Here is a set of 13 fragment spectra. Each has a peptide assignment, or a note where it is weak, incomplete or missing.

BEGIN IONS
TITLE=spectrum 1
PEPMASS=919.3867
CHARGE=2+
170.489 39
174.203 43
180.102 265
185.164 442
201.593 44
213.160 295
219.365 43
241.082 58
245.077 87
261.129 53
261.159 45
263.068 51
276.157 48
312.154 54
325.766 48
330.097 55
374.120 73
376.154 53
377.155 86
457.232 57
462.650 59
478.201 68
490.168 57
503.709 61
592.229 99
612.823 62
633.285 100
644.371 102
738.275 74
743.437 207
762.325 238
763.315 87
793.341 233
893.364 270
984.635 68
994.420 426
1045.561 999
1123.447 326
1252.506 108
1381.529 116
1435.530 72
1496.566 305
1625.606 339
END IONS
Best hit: IVEDEEETMENNEEK
Reliability: 99%
Elemental formula: C73H116N18O35S
Ion assignments:
mz,ion
276.157,y_2
633.285,y_5
762.325,y_6
893.364,y_7
994.420,y_8
1123.447,y_9
1252.506,y_10
1381.529,y_11
1496.566,y_12
1625.606,y_13
213.160,b_2
457.232,b_4
185.164,a_2
245.077,internal ED
374.120,internal EDE

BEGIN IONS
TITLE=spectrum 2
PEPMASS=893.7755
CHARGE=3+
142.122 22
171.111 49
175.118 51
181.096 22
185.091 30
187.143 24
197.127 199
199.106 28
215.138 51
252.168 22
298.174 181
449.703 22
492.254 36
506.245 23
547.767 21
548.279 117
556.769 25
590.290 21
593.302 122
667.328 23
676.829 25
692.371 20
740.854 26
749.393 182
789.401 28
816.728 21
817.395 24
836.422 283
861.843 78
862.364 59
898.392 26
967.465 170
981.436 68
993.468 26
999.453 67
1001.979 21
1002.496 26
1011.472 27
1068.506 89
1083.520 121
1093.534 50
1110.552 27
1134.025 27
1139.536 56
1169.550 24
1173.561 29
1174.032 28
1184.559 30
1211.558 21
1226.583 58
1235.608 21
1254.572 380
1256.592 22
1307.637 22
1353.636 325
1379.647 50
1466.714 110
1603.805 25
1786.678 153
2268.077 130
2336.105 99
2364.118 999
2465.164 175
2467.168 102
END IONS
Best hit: LTTPTYGDLNHLVS(fo)ATMSGVTTCLR
Reliability: 90%
Elemental formula: C114H187N31O39S2
Ion assignments:
mz,ion
175.118,y_1
492.254,y_4
593.302,y_5
692.371,y_6
749.393,y_7
836.422,y_8
967.465,y_9
1068.506,y_10
1139.536,y_11
1254.572,y_12
1353.636,y_13
1466.714,y_14
1001.979,y_19++
1083.520,y_20++
1134.025,y_21++
2364.118,y_22
2465.164,y_23
215.138,b_2
993.468,y_19-NH3++
1173.561,y_22-H2O++
1174.032,y_22-NH3++
197.127,b_2-H2O
298.174,b_3-H2O
187.143,a_2
171.111,internal TP-CO
181.096,internal TP-H2O
199.106,internal TP

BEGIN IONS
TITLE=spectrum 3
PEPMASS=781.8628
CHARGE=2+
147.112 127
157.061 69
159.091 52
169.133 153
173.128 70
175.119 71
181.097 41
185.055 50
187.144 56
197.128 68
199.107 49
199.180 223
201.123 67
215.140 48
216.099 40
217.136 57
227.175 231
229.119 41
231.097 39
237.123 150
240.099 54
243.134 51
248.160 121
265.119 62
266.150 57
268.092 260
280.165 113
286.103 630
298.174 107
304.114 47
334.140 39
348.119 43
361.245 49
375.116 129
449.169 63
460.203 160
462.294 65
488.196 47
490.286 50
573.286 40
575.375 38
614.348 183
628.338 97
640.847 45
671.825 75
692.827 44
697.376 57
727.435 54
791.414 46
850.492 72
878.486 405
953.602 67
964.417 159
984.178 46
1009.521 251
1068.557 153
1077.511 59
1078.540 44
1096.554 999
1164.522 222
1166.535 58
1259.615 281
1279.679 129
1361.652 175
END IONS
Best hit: DSTYSMS(fo)STLTLTK
Reliability: 30%
Other contenders: DSTYSMSS(fo)TLTLTK, 30%; DSTYSMSST(fo)LTLTK, 20%; DSTYSMSSTLT(fo)LTK, 10%
The site of the modification is ambiguous.
Ion assignments (top candidate):
mz,ion
147.112,y_1
248.160,y_2
361.245,y_3
462.294,y_4
575.375,y_5
878.486,y_8
1009.521,y_9
1096.554,y_10
1259.615,y_11
304.114,b_3
1078.540,y_10-H2O
671.825,y_12-H2O++
185.055,b_2-H2O
286.103,b_3-H2O
449.169,b_4-H2O
187.144,internal TL-CO
197.128,internal TL-H2O
215.140,internal TL
237.123,internal TY-CO
265.119,internal TY

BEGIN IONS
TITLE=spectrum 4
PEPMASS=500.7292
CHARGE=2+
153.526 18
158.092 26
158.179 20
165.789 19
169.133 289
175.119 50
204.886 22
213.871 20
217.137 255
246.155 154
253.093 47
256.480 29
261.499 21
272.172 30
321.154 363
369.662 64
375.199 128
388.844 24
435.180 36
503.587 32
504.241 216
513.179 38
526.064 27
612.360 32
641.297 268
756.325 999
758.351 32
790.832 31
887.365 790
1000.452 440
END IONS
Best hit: IMDHEEAR
Reliability: 99%
Elemental formula: C40H65N13O15S
Ion assignments:
mz,ion
175.119,y_1
246.155,y_2
375.199,y_3
504.241,y_4
641.297,y_5
321.154,y_5++
756.325,y_6
887.365,y_7
158.092,y_1-NH3
369.662,y_6-H2O++
435.180,y_7-H2O++
217.137,a_2
1000.452,p
253.093,internal DH
513.179,internal MDHE

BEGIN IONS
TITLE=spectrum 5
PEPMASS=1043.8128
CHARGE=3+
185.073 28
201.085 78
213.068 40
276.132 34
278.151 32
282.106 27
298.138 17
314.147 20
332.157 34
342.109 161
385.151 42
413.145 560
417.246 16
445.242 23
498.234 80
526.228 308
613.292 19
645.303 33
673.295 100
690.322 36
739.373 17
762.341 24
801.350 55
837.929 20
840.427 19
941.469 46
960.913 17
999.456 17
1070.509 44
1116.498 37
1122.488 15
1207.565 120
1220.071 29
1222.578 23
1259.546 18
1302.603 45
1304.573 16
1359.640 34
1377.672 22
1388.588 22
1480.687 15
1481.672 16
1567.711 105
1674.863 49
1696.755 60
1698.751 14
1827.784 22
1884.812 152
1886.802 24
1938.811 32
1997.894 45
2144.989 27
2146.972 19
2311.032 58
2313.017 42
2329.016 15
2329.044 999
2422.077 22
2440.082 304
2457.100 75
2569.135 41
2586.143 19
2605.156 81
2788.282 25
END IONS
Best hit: CPE(-h2o)TLFQPSFIGMESAGIHETTYNSIM(ox)K
Reliability: 40%
Other contenders: another sequence or form, 60%
Ion assignments:
mz,ion
1480.687,y_13
1567.711,y_14
1696.755,y_15
1827.784,y_16
1884.812,y_17
1997.894,y_18
999.456,y_18++
2144.989,y_19
1116.498,y_20++
2329.044,y_21
2457.100,y_22
413.145,b_4
526.228,b_5
673.295,b_6
801.350,b_7
1302.603,b_12
276.132,y_2-H2O
2311.032,y_21-H2O
2440.082,y_22-NH3
1220.071,y_22-H2O++
2586.143,y_23-H2O
385.151,a_4
498.234,a_5
314.147,internal PSF-H2O
332.157,internal PSF

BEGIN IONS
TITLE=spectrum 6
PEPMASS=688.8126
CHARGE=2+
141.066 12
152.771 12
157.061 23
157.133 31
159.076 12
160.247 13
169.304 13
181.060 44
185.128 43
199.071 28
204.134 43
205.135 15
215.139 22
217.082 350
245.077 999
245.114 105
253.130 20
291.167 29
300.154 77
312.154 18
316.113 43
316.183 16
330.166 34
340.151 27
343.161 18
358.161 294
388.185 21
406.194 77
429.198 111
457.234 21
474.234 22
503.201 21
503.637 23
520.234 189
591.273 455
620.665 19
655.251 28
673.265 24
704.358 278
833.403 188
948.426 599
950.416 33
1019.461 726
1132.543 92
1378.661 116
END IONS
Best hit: DELADEIANS(fo)SGK
Reliability: 85%
Other contenders: DELADEIANSS(fo)GK, 5%
The site of the modification is ambiguous.
Elemental formula: C55H89N15O26
Ion assignments (top candidate):
mz,ion
204.134,y_2
291.167,y_3
406.194,y_4
520.234,y_5
591.273,y_6
704.358,y_7
833.403,y_8
948.426,y_9
1019.461,y_10
1132.543,y_11
245.077,b_2
358.161,b_3
429.198,b_4
673.265,b_6
388.185,y_4-H2O
340.151,b_3-H2O
655.251,b_6-H2O
217.082,a_2
330.166,a_3
157.133,internal LA-CO
185.128,internal LA
300.154,internal LAD
316.113,internal ADE

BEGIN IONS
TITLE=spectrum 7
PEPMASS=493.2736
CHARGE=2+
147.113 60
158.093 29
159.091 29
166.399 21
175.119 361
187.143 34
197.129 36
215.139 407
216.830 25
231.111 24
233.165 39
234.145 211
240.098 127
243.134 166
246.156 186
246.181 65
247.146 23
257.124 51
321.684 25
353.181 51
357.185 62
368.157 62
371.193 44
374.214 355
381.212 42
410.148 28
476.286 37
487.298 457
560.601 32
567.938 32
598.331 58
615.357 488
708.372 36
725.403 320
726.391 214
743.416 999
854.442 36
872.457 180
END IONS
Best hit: LEQQIQAR
Reliability: 99%
Elemental formula: C41H72N14O14
Ion assignments:
mz,ion
175.119,y_1
246.156,y_2
374.214,y_3
487.298,y_4
615.357,y_5
743.416,y_6
872.457,y_7
243.134,b_2
371.193,b_3
158.093,y_1-NH3
357.185,y_3-NH3
598.331,y_5-NH3
726.391,y_6-NH3
854.442,y_7-H2O
353.181,b_3-H2O
215.139,a_2
257.124,internal QQ

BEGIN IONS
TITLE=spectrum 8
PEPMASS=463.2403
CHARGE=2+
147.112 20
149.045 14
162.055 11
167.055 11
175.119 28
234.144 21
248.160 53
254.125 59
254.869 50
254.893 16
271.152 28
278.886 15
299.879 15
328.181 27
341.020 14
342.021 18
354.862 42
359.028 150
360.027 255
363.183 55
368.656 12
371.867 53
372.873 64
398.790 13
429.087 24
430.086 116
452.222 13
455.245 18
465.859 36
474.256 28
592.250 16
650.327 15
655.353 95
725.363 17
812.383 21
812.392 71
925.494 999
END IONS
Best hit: ISHNPETK
Reliability: 80%
Other contenders: another sequence or form, 20%
Ion assignments:
mz,ion
147.112,y_1
248.160,y_2
474.256,y_4
725.363,y_6
363.183,y_6++
812.392,y_7
452.222,b_4

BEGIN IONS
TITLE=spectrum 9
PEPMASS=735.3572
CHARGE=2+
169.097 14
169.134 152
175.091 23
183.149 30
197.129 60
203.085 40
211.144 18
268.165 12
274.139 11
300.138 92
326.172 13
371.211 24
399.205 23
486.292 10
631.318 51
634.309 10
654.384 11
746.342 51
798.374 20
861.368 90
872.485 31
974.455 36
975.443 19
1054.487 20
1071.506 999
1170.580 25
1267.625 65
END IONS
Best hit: MAPVPLDDSNRPAS
Reliability: 99%
Elemental formula: C61H100N18O22S
Ion assignments:
mz,ion
274.139,y_3
631.318,y_6
746.342,y_7
861.368,y_8
974.455,y_9
1071.506,y_10
1170.580,y_11
1267.625,y_12
203.085,b_2
300.138,b_3
399.205,b_4
1054.487,y_10-NH3
175.091,a_2
371.211,a_4
169.097,internal AP
169.134,internal PV-CO
183.149,internal PL-CO
197.129,internal PV
211.144,internal PL
268.165,internal APV
326.172,internal PLD

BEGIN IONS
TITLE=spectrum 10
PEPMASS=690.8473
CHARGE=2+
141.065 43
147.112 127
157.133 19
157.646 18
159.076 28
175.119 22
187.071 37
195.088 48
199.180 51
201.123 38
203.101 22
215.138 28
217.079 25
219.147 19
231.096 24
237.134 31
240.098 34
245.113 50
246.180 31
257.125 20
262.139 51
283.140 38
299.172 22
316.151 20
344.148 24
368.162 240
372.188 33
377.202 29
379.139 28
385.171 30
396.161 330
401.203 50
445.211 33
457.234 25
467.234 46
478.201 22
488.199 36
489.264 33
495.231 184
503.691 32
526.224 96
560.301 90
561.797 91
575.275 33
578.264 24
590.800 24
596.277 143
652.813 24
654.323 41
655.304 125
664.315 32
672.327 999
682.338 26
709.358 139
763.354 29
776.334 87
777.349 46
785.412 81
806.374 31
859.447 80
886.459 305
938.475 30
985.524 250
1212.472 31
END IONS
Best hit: SNGHVTIPGQQDK
Reliability: 99%
Elemental formula: C57H93N19O21
Ion assignments:
mz,ion
147.112,y_1
262.139,y_2
575.275,y_5
672.327,y_6
785.412,y_7
886.459,y_8
985.524,y_9
561.797,y_10++
396.161,b_4
495.231,b_5
596.277,b_6
709.358,b_7
245.113,y_2-NH3
372.188,y_3-H2O
654.323,y_6-H2O
655.304,y_6-NH3
478.201,b_5-NH3
578.264,b_6-H2O
467.234,a_5
682.338,p-NH3++
195.088,internal GH
201.123,internal VT
215.138,internal TI
237.134,internal HV
257.125,internal QQ
283.140,internal PGQ
526.224,internal PGQQD

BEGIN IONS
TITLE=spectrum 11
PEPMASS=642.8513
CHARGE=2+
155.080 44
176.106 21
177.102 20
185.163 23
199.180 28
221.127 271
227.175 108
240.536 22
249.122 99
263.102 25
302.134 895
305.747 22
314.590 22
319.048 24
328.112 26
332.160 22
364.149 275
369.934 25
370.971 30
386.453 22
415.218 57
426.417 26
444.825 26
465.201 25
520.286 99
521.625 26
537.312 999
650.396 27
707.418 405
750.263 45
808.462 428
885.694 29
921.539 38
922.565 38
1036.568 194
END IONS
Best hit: TFDLTGIPPAPR
Reliability: 99%
Elemental formula: C59H93N15O17
Ion assignments:
mz,ion
537.312,y_5
650.396,y_6
707.418,y_7
808.462,y_8
921.539,y_9
1036.568,y_10
249.122,b_2
364.149,b_3
520.286,y_5-NH3
221.127,a_2
263.102,internal FD

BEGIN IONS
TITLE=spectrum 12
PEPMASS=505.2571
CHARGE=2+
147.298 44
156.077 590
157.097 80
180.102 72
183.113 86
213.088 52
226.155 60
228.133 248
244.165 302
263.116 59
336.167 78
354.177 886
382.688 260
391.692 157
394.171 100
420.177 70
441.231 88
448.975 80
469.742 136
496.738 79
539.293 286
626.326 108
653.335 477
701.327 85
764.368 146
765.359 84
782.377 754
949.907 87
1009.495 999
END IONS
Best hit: AGVENGKPTH
Reliability: 99%
Elemental formula: C42H68N14O15
Ion assignments:
mz,ion
156.077,y_1
354.177,y_3
539.293,y_5
653.335,y_6
782.377,y_7
391.692,y_7++
441.231,y_8++
469.742,y_9++
228.133,b_3
336.167,y_3-H2O
764.368,y_7-H2O
765.359,y_7-NH3
382.688,y_7-H2O++
496.738,p-NH3++
157.097,internal GV
226.155,internal KP

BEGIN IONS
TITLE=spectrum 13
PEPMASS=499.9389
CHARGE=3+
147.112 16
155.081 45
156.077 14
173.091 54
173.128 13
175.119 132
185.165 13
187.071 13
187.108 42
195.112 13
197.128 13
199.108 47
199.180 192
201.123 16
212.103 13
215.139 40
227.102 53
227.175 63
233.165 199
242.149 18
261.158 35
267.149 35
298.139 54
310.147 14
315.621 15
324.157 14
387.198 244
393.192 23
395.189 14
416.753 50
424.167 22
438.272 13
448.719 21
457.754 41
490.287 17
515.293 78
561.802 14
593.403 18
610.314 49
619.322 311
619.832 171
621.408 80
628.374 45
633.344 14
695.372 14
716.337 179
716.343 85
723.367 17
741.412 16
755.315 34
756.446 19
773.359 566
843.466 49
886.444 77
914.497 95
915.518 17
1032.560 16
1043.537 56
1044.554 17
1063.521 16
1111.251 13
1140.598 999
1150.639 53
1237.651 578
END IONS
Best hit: FLPPEASQLKPDR
Reliability: 99%
Elemental formula: C68H108N18O20
Ion assignments:
mz,ion
175.119,y_1
387.198,y_3
515.293,y_4
628.374,y_5
843.466,y_7
914.497,y_8
457.754,y_8++
1043.537,y_9
1140.598,y_10
1237.651,y_11
619.322,y_11++
261.158,b_2
561.802,y_10-H2O++
610.314,y_11-H2O++
233.165,a_2
195.112,internal PP
199.108,internal PE-CO
227.102,internal PE
242.149,internal QL
298.139,internal PEA
324.157,internal PPE
395.189,internal PPEA

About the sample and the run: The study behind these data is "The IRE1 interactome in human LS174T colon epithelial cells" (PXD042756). The sample material stems from Homo sapiens. The proteins had been digested by trypsin. Instrument of acquisition: Q Exactive. Fragment m/z values are singly charged equivalents where a charge could be assigned, and as recorded otherwise.